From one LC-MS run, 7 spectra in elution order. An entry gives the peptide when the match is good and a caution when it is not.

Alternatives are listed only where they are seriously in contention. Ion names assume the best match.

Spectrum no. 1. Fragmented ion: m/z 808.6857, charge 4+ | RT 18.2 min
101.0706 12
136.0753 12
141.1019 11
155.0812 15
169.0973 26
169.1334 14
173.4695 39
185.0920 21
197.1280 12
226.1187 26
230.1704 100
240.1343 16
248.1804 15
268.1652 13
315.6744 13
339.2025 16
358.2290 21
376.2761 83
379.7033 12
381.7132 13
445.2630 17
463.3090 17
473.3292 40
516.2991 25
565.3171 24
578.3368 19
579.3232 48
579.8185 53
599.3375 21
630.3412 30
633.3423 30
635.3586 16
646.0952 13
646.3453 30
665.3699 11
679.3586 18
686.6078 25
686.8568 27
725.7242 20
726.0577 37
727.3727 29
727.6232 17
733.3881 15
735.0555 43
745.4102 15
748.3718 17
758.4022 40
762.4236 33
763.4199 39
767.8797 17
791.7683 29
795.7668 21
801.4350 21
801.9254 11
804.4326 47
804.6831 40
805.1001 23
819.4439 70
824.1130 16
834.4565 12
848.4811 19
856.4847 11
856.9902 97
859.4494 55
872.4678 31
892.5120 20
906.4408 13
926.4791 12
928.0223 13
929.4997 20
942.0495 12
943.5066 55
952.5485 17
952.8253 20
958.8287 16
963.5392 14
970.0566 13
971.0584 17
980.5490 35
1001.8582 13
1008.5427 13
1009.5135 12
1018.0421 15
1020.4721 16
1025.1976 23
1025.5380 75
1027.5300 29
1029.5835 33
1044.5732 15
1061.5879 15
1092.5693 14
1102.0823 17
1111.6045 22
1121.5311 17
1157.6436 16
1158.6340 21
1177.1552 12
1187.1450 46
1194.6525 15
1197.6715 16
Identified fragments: no ion series assigned
Putative peptide: no peptide assigned

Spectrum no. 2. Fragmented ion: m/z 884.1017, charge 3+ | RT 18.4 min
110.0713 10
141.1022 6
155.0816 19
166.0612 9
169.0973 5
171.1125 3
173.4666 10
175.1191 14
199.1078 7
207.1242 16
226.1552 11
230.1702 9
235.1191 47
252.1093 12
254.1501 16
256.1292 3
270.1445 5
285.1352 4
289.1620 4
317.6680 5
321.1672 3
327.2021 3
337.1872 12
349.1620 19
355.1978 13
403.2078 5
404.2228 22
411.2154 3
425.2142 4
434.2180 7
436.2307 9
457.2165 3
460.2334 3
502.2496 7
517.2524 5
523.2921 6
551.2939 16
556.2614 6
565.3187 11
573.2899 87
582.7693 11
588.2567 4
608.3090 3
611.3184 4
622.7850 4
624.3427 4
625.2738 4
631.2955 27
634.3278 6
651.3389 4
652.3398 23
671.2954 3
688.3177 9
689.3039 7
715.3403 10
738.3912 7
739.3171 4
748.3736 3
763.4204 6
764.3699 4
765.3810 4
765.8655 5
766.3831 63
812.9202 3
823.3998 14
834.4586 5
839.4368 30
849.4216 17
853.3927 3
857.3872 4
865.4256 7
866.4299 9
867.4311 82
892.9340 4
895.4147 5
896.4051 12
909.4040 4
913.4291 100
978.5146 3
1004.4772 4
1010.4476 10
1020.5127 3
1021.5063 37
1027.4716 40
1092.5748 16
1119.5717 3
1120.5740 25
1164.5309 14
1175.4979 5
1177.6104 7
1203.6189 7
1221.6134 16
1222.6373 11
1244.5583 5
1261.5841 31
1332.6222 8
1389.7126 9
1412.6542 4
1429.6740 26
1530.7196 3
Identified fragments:
m/z 913.4291: y_7
m/z 573.2899: y_4
m/z 867.4311: b_6 2nd isotope
m/z 1027.4716: y_8
m/z 1261.5841: y_10
m/z 631.2955: y_10^2+
m/z 1429.6740: y_12
m/z 349.1620: PHN internal
m/z 254.1501: PGV internal
m/z 1164.5309: y_9
m/z 175.1191: y_1
m/z 355.1978: TPGV internal
m/z 896.4051: y_7-NH3
m/z 582.7693: y_9^2+
m/z 715.3403: y_12^2+
m/z 110.0713: imm(H)
m/z 1010.4476: y_8-NH3
m/z 230.1702: cleaved tag
m/z 866.4299: b_6 isotope
m/z 688.3177: y_5
m/z 436.2307: y_3
m/z 1332.6222: y_11
m/z 689.3039: PHNPQD internal
m/z 865.4256: b_6
m/z 556.2614: y_4-NH3
m/z 523.2921: PGVTPA internal
m/z 1244.5583: y_10-NH3
m/z 765.8655: y_13^2+
m/z 895.4147: y_7-H2O
m/z 270.1445: TPA internal
m/z 403.2078: PAPH internal
m/z 517.2524: PAPHN internal
m/z 289.1620: y_2
m/z 622.7850: y_10-NH3^2+
m/z 739.3171: PQDHFN internal
m/z 1412.6542: y_12-NH3
m/z 625.2738: PQDHF internal
m/z 457.2165: y_7^2+
m/z 1530.7196: y_13
m/z 256.1292: TPG internal
m/z 671.2954: y_5-NH3
Putative peptide: [TMT6plex]-GNFTN[Deamidated]TPGVTPAPHNPQDHFNR at M+2, probability 50% or [TMT6plex]-GN[Deamidated]FTNTPGVTPAPHNPQDHFNR at M+2, probability 40%
Taxon: Chaetomium thermophilum

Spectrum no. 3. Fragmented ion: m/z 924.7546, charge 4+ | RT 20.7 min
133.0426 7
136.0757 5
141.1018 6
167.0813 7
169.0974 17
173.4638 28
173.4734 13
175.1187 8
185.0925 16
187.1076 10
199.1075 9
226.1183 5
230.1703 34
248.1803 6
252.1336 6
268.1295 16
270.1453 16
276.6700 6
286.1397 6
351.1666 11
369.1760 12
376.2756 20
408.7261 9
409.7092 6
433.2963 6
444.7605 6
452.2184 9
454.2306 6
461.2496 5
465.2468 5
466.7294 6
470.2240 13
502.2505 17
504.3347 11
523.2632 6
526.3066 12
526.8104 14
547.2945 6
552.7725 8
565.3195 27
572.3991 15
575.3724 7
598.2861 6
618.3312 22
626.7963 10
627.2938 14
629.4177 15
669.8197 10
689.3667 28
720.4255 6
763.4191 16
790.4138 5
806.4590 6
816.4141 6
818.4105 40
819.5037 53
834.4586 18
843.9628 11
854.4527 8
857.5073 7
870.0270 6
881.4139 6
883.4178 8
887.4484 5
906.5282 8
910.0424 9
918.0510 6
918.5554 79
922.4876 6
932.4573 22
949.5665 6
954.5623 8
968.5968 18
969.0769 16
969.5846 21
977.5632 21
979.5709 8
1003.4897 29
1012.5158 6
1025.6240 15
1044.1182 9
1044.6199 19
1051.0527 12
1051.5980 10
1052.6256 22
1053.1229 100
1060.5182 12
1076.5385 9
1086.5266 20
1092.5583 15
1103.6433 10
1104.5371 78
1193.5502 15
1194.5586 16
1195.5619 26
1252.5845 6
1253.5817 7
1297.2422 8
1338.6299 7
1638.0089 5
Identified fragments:
m/z 1053.1229: y_16^2+
m/z 918.5554: y_13^2+
m/z 1104.5371: b_9
m/z 819.5037: y_11^2+
m/z 818.4105: b_6
m/z 230.1703: cleaved tag
m/z 1003.4897: b_8
m/z 689.3667: b_5
m/z 932.4573: b_7
m/z 618.3312: b_4
m/z 969.5846: y_14^2+ isotope
m/z 1086.5266: b_9-H2O
m/z 376.2756: y_1
m/z 1044.6199: y_16-H2O^2+ isotope
m/z 169.0974: PA internal
m/z 969.0769: y_14^2+
m/z 185.0925: PS internal
m/z 270.1453: ATP internal
m/z 268.1295: VE[Carbamidomethyl]-H2O internal
m/z 1025.6240: y_7
m/z 572.3991: y_3
m/z 1103.6433: y_17^2+
m/z 199.1075: TP internal
m/z 1044.1182: y_16-H2O^2+
m/z 1076.5385: a_9
m/z 910.0424: y_13-NH3^2+
m/z 167.0813: PS-H2O internal
m/z 141.1018: PA-CO internal
m/z 286.1397: VE[Carbamidomethyl] internal
m/z 252.1336: ATP-H2O internal
m/z 547.2945: b_3
m/z 454.2306: PAVE[Carbamidomethyl] internal
m/z 870.0270: y_12^2+
m/z 1638.0089: y_11
m/z 790.4138: a_6
Putative peptide: [TMT6plex]-ESTAAENATPSTTTPATPTPASK[TMT6plex]PAVE[Carbamidomethyl]PVK[TMT6plex], probability 60%

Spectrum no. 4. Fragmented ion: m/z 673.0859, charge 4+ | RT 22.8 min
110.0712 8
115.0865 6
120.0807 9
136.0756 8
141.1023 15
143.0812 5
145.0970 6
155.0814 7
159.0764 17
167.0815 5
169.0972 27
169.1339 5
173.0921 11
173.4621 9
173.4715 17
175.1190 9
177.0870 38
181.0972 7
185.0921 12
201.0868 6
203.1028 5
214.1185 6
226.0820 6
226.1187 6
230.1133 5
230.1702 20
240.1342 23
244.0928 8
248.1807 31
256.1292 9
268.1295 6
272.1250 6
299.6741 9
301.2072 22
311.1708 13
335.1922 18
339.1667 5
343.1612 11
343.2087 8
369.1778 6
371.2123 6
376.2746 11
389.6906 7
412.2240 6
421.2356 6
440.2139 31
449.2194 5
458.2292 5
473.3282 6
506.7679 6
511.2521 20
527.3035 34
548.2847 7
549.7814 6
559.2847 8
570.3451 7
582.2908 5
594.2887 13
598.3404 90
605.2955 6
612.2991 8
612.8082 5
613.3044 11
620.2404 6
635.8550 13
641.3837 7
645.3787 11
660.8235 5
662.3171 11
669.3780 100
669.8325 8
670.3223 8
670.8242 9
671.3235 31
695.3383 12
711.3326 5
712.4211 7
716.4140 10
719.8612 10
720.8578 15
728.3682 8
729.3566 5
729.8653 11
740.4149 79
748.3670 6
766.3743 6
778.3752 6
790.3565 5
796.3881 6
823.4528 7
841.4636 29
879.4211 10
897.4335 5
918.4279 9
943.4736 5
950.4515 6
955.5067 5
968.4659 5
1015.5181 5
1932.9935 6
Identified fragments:
m/z 669.3780: b_5
m/z 598.3404: b_4
m/z 740.4149: b_6
m/z 177.0870: y_2
m/z 527.3035: b_3
m/z 440.2139: PEAAA internal
m/z 841.4636: b_7
m/z 240.1342: APA internal
m/z 301.2072: b_1
m/z 230.1702: cleaved tag
m/z 511.2521: PAAAEA internal
m/z 159.0764: y_2-H2O
m/z 311.1708: APAA internal
m/z 343.1612: ENV internal
m/z 641.3837: a_5
m/z 823.4528: b_7-H2O
m/z 712.4211: a_6
m/z 570.3451: a_4
m/z 272.1250: EAA internal
m/z 369.1778: PEAA internal
m/z 214.1185: AAA internal
m/z 955.5067: b_8
m/z 230.1133: y_3-H2O
Putative peptide: [TMT6plex]-APEAAATNGTENVAPAAAEATTTTASA at M+1, probability 90%
PTMs: a TMT 6/10/11-plex tag on the N-terminus | Share of listed intensity explained: 47% | Cleavages seen: 8 of 26 | Taxon: Chaetomium thermophilum

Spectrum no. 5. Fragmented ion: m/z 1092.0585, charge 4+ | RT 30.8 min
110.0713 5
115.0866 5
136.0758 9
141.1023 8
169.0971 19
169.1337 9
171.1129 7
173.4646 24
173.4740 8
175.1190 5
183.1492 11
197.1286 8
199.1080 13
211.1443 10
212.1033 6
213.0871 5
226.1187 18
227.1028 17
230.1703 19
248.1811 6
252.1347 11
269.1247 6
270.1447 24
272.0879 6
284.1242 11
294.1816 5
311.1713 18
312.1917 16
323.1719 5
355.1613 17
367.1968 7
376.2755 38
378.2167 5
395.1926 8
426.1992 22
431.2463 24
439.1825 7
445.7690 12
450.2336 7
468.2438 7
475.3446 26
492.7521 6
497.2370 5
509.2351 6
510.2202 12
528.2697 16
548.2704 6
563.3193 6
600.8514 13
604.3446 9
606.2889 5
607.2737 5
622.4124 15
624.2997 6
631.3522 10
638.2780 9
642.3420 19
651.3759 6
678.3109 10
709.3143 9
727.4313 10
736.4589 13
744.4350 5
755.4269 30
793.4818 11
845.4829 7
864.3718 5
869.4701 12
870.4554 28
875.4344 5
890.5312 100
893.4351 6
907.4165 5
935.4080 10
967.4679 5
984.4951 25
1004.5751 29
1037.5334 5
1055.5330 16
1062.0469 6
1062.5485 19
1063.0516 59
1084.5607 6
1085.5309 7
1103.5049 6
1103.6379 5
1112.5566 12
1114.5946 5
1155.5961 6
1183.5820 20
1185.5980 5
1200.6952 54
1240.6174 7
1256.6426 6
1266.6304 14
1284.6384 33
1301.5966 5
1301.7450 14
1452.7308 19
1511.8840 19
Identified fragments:
m/z 890.5312: y_6
m/z 1200.6952: y_9
m/z 376.2755: y_1
m/z 1284.6384: b_11
m/z 755.4269: b_5
m/z 1004.5751: y_7
m/z 870.4554: b_6
m/z 475.3446: y_2
m/z 984.4951: b_7
m/z 431.2463: b_2
m/z 270.1447: ATP internal
m/z 426.1992: APQE internal
m/z 1183.5820: b_10
m/z 230.1703: cleaved tag
m/z 169.0971: PA internal
m/z 642.3420: b_4
m/z 1511.8840: y_12
m/z 1452.7308: b_13
m/z 311.1713: PVN internal
m/z 226.1187: PQ internal
m/z 355.1613: PQE internal
m/z 227.1028: PE internal
m/z 312.1917: TPI internal
m/z 1055.5330: b_8
m/z 622.4124: y_3
m/z 1266.6304: b_11-H2O
m/z 1301.7450: y_10
m/z 736.4589: y_4
m/z 199.1080: TP internal
m/z 600.8514: y_9^2+
m/z 1112.5566: b_9
m/z 445.7690: y_6^2+
m/z 510.2202: PEPDA internal
m/z 284.1242: PDA internal
m/z 793.4818: y_5
m/z 183.1492: PI-CO internal
m/z 252.1347: ATP-H2O internal
m/z 727.4313: a_5
m/z 211.1443: PI internal
m/z 169.1337: PV-CO internal
m/z 638.2780: PDAPQE internal
m/z 197.1286: PV internal
m/z 395.1926: PAPE internal
m/z 141.1023: PA-CO internal
m/z 171.1129: TP-CO internal
m/z 439.1825: PEPD internal
m/z 468.2438: PTPAT internal
m/z 367.1968: TPAP internal
m/z 212.1033: NP internal
m/z 624.2997: PQEAPT internal
m/z 651.3759: y_10^2+
m/z 1155.5961: a_10
m/z 1256.6426: a_11
m/z 1084.5607: a_9
m/z 269.1247: NPG internal
m/z 509.2351: PDAPQ internal
m/z 294.1816: TPI-H2O internal
m/z 967.4679: b_7-NH3
m/z 607.2737: PAPEPD internal
m/z 213.0871: PD internal
m/z 1103.6379: y_8
Putative peptide: [TMT6plex]-SNPNLN[Deamidated]NAGATPAPEPDAPQEAPTPATPITPVNPGNFVK[TMT6plex], probability 65% or [TMT6plex]-SNPNLNN[Deamidated]AGATPAPEPDAPQEAPTPATPITPVNPGNFVK[TMT6plex], probability 35%
Taxon: Chaetomium thermophilum

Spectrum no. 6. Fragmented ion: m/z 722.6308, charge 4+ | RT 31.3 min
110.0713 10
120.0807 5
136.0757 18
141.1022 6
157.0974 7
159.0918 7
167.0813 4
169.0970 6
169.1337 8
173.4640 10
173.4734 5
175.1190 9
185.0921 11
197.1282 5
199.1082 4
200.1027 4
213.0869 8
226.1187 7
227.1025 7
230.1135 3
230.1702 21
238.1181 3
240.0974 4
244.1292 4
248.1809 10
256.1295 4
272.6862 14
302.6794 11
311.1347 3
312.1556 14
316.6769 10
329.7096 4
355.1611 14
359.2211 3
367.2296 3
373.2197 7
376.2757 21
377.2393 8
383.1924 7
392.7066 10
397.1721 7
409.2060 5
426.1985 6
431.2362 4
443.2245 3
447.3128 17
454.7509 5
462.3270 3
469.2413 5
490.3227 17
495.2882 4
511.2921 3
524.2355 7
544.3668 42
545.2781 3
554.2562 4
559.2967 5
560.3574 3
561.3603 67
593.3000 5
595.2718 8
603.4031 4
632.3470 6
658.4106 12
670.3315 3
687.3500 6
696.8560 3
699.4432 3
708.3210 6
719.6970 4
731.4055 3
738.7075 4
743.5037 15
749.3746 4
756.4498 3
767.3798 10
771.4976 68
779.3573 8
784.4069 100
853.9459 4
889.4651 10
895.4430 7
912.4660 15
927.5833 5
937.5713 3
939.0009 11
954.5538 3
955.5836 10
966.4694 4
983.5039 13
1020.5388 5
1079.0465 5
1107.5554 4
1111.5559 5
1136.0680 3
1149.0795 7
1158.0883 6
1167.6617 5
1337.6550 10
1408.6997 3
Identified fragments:
m/z 784.4069: y_6
m/z 771.4976: b_5
m/z 561.3603: b_3
m/z 230.1702: cleaved tag
m/z 490.3227: b_2
m/z 912.4660: y_7
m/z 743.5037: a_5
m/z 312.1556: DPV internal
m/z 355.1611: PEQ internal
m/z 983.5039: y_8
m/z 658.4106: b_4
m/z 185.0921: PS internal
m/z 1337.6550: y_11
m/z 392.7066: y_6^2+
m/z 767.3798: y_6-NH3
m/z 955.5836: b_7
m/z 175.1190: y_1
m/z 595.2718: PDPVDA internal
m/z 213.0869: PD internal
m/z 377.2393: b_1
m/z 169.1337: PV-CO internal
m/z 227.1025: PE internal
m/z 383.1924: PVDA internal
m/z 397.1721: PSPD internal
m/z 157.0974: PS-CO internal
m/z 895.4430: y_7-NH3
m/z 226.1187: QP internal
m/z 524.2355: PDPVD internal
m/z 169.0970: AP internal
m/z 687.3500: y_5
m/z 426.1985: APEQ internal
m/z 141.1022: AP-CO internal
m/z 559.2967: y_4
m/z 1167.6617: b_9
m/z 120.0807: imm(F)
m/z 1111.5559: y_9
m/z 409.2060: PDPV internal
m/z 197.1282: PV internal
m/z 927.5833: a_7
m/z 431.2362: y_3
m/z 199.1082: PE-CO internal
m/z 554.2562: PEQAQ internal
m/z 966.4694: y_17^2+
m/z 167.0813: PS-H2O internal
m/z 200.1027: QA internal
m/z 937.5713: b_7-H2O
m/z 462.3270: a_2
m/z 1408.6997: y_12
m/z 670.3315: y_5-NH3
Putative peptide: [TMT6plex]-FLAPLPSPDPVDAPEQAQPQQQQR at M+1, probability 99%
PTMs: a TMT 6/10/11-plex tag on the N-terminus | Share of listed intensity explained: 63% | Cleavages seen: 17 of 23 | Taxon: Chaetomium thermophilum

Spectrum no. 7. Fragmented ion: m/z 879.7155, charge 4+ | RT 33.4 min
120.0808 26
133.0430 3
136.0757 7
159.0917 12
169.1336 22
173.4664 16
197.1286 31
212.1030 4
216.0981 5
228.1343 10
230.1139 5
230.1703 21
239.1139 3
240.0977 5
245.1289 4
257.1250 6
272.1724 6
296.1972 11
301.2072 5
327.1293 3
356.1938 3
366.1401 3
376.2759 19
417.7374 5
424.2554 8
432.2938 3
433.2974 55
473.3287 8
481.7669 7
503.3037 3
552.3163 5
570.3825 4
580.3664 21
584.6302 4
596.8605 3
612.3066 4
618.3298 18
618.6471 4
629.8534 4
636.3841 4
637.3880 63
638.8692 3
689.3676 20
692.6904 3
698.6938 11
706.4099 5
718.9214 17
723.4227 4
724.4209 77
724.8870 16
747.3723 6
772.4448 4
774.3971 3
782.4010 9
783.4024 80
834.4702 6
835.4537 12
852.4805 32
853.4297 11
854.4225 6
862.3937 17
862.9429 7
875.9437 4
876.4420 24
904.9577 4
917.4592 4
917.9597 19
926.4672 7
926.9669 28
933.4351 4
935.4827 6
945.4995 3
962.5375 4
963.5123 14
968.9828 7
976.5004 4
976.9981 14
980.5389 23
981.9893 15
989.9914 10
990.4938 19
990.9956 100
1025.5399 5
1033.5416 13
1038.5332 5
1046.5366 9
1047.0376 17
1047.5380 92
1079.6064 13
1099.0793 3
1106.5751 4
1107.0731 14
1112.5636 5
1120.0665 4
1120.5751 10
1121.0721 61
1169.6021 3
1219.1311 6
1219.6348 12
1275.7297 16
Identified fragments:
m/z 990.9956: b_14^2+ 2nd isotope
m/z 1047.5380: b_15^2+ 2nd isotope
m/z 724.4209: y_5
m/z 637.3880: y_4
m/z 1121.0721: b_16^2+ 2nd isotope
m/z 433.2974: y_2
m/z 852.4805: y_6
m/z 120.0808: imm(F)
m/z 980.5389: y_7
m/z 580.3664: y_3
m/z 230.1703: cleaved tag
m/z 689.3676: b_9^2+
m/z 990.4938: b_14^2+ isotope
m/z 376.2759: y_1
m/z 618.3298: b_4
m/z 1047.0376: b_15^2+ isotope
m/z 862.3937: b_6
m/z 724.8870: b_10^2+
m/z 1275.7297: y_10
m/z 963.5123: y_7-NH3
m/z 1033.5416: y_16^2+
m/z 1079.6064: y_8
m/z 159.0917: imm(W)
m/z 835.4537: y_6-NH3
m/z 296.1972: PVV internal
m/z 1120.5751: b_16^2+ isotope
m/z 989.9914: b_14^2+
m/z 1046.5366: b_15^2+
m/z 782.4010: b_11^2+
m/z 424.2554: PVVQ internal
m/z 481.7669: y_7-H2O^2+
m/z 747.3723: b_5
m/z 834.4702: y_6-H2O
m/z 552.3163: PVVQQ internal
m/z 706.4099: y_5-H2O
m/z 417.7374: y_6-H2O^2+
m/z 301.2072: b_1
m/z 933.4351: b_7
m/z 629.8534: y_10-NH3^2+
m/z 1120.0665: b_16^2+
m/z 356.1938: VQQ internal
m/z 503.3037: b_3
Putative peptide: [TMT6plex]-ATTDEDASK[TMT6plex]AN[Deamidated]WTQLFPVVQQSGFGK[TMT6plex] at M+2, probability 85%
PTMs: a TMT 6/10/11-plex tag on the N-terminus, a TMT 6/10/11-plex tag on K9, deamidation on N11 and a TMT 6/10/11-plex tag on K26 | Share of listed intensity explained: 63% | Cleavages seen: 20 of 25 | Taxon: Chaetomium thermophilum

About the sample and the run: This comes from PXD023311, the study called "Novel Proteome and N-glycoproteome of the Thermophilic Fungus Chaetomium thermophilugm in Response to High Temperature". The sample analysed here came from Thermochaetoides thermophila. The sample: strain: CGMCC 3.17990; material: mycelium; medium: CCM medium; time: 3 days growth; temperature: 30, 50 and 55 °C mixed in one TMT set; fraction: 1. Digest: trypsin. Recorded with HCD fragmentation (instrument: Q Exactive Plus).